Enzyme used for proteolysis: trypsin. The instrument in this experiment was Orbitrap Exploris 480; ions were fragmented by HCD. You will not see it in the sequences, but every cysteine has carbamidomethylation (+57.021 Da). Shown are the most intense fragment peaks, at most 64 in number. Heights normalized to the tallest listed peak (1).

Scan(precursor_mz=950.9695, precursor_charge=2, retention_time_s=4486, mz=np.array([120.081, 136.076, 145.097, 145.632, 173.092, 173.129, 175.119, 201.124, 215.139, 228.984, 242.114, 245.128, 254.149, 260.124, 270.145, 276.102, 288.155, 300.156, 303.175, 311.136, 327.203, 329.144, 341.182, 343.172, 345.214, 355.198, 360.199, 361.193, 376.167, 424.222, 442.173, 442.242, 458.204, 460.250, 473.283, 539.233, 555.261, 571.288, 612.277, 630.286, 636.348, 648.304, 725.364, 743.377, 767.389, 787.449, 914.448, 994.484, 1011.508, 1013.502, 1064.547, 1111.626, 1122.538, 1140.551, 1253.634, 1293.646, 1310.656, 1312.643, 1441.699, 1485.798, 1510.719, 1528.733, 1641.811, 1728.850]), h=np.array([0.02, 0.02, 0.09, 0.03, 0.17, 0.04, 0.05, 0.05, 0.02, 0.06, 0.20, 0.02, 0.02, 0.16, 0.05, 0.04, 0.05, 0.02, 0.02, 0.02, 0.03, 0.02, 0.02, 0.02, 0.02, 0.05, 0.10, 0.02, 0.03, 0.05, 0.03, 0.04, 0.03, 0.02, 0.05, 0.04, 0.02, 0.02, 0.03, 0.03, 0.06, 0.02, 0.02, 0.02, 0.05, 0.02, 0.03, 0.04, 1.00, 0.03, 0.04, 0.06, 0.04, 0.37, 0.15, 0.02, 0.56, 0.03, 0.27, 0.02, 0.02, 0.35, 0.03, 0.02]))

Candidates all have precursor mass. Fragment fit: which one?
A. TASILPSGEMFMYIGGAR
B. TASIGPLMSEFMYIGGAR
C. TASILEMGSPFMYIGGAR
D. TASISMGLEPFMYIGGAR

D fits best. Match counts for b and y ions: 12 for A, 12 for B, 13 for C and 18 for D.

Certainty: 99%
Ions assigned:
* 120.081 = immonium F
* 136.076 = immonium Y
* 145.097 = a2
* 173.092 = b2
* 173.129 = int. SI-CO
* 175.119 = y1
* 201.124 = int. SI
* 242.114 = b3-H2O
* 245.128 = int. PF
* 260.124 = b3
* 270.145 = int. SIS-H2O
* 276.102 = int. SMG
* 288.155 = int. SIS
* 300.156 = int. GLE
* 303.175 = y3
* 343.172 = y4-NH3
* 355.198 = b4-H2O
* 360.199 = y4
* 376.167 = int. PFM
* 473.283 = y5
* 539.233 = int. PFMY
* 555.261 = int. FMYI
* 630.286 = b7-H2O
* 636.348 = y6
* 648.304 = b7
* 743.377 = b8-H2O
* 767.389 = y7
* 914.448 = y8
* 994.484 = y9-NH3
* 1011.508 = y9
* 1122.538 = y10-H2O
* 1140.551 = y10
* 1253.634 = y11
* 1310.656 = y12
* 1441.699 = y13
* 1510.719 = y14-H2O
* 1528.733 = y14
* 1641.811 = y15
* 1728.850 = y16